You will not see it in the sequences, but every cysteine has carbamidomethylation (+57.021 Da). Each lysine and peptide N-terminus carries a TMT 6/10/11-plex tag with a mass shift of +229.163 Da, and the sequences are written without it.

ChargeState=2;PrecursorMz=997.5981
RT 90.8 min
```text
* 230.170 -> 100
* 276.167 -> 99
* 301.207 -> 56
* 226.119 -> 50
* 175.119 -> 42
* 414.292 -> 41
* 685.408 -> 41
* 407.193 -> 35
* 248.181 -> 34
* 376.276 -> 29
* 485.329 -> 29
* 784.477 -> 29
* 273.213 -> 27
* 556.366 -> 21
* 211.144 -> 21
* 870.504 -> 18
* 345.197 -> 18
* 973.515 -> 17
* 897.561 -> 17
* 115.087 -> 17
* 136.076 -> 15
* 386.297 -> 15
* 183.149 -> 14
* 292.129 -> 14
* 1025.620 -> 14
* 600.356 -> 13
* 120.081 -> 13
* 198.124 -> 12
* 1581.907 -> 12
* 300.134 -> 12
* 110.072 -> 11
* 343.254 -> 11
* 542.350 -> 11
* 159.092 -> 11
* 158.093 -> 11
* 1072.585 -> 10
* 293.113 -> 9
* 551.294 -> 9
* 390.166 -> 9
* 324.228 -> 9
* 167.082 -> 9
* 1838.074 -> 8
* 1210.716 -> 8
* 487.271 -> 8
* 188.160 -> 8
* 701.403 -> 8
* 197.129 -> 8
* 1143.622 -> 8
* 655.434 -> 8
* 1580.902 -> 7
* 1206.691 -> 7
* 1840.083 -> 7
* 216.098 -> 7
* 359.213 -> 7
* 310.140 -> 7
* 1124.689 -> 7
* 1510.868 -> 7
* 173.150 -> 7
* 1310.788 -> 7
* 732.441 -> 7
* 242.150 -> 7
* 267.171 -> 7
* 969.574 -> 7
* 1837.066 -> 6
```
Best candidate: AIAAEVLQVPLIVGDTR, 0.99
Elemental formula: C87[13C]4H157N22[15N]O26
Backbone bonds with an ion: 11 of 16
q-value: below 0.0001
From protein: UDP-glucose 4-epimerase (Synpcc7942_0320, Q31RG7)
Species: Synechococcus elongatus
Stretches of unproven order: P10-D15
Fragment ions: {"y(1)-NH3+": 158.093, "y(1)+": 175.119, "internal PL-CO": 183.149, "internal VP": 197.129, "internal PL": 211.144, "intact tag": 230.170, "internal LQ": 242.150, "a(1)+": 273.213, "y(2)+": 276.167, "b(1)+": 301.207, "internal PLI": 324.228, "a(2)+": 386.297, "b(2)+": 414.292, "b(3)+": 485.329, "b(4)+": 556.366, "b(5)+": 685.408, "b(6)+": 784.477, "y(8)+": 870.504, "b(7)+": 897.561, "y(9)+": 969.574, "b(8)+": 1025.620, "b(9)+": 1124.689, "y(11)+": 1210.716, "y(15)+": 1580.902, "y(15)+ isotope": 1581.907}

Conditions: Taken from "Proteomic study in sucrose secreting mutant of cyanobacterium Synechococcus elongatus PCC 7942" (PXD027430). The specimen is from Synechococcus elongatus PCC 7942 = FACHB-805. Proteomic analysis of a Synechococcus elongatus PCC 7942 strain engineered for inducible sucrose secretion, to see how sucrose export changes the proteome. Samples were TMT-labelled and pooled, so the single run holds several conditions mixed together. Sample conditions: strain: PCC 7942. The proteins had been digested by trypsin. Which instrument? Q Exactive HF.